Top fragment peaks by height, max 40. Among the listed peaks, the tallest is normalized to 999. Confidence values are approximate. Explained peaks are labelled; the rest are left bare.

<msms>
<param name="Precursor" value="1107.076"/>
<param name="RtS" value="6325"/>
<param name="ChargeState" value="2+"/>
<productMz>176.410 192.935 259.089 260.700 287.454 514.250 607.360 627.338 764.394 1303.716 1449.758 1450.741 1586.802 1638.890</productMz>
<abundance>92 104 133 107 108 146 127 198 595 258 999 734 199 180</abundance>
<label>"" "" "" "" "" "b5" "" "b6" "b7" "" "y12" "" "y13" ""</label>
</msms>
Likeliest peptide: EAIEALHPESLISC[Carbamidomethyl]QLQFK (low)
Measured neutral mass: 2212.137 Da

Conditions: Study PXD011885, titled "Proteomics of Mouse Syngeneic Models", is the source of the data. Sample origin: Mus musculus. Conditions of this sample: strain: A20; tumor type: B cell lymphoma; extract: membrane-enriched fraction. Peptides were generated by digestion with trypsin. The mass spectrometer used was Q Exactive, with HCD as the fragmentation method.